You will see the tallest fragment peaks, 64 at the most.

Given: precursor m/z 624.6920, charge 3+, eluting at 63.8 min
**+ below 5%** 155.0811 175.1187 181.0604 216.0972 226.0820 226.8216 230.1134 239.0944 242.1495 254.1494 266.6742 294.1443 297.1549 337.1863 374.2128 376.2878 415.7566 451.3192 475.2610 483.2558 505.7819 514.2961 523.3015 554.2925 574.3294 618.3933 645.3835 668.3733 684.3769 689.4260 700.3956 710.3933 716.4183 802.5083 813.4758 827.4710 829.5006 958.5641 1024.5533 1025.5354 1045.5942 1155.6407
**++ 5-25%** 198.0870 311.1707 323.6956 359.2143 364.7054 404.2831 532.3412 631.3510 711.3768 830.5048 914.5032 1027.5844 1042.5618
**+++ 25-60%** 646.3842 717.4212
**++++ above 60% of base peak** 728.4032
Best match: (+304.21)-VQNALQSVPGVTQAR - almost certain, 99%
Precursor mass error: -0.4 ppm; Matched intensity: 80%; Bond coverage: 13 of 14; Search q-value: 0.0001; Observed mass: 1871.054 Da; Residues whose order the peaks leave open: Q13-A14
Annotated peaks: 175.1187 -> y1, 374.2128 -> y3, 475.2610 -> y4, 574.3294 -> y5, 631.3510 -> y6, 728.4032 -> y7, 364.7054 -> y7++, 827.4710 -> y8, 914.5032 -> y9, 1042.5618 -> y10, 1155.6407 -> y11, 404.2831 -> b1, 532.3412 -> b2, 646.3842 -> b3, 717.4212 -> b4, 830.5048 -> b5, 958.5641 -> b6, 1045.5942 -> b7, 710.3933 -> y7-H2O, 711.3768 -> y7-NH3, 1024.5533 -> y10-H2O, 1025.5354 -> y10-NH3, 700.3956 -> b4-NH3, 813.4758 -> b5-NH3, 1027.5844 -> b7-H2O, 376.2878 -> a1, 618.3933 -> a3, 689.4260 -> a4, 802.5083 -> a5, 155.0811 -> internal PG, 198.0870 -> internal QS-H2O, 216.0972 -> internal QS, 230.1134 -> internal TQ, 242.1495 -> internal LQ, 254.1494 -> internal VPG, 483.2558 -> internal PGVTQ, 554.2925 -> internal PGVTQA

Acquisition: Proteins were subjected to digestion with trypsin. Acquisition instrument: Orbitrap Fusion Lumos.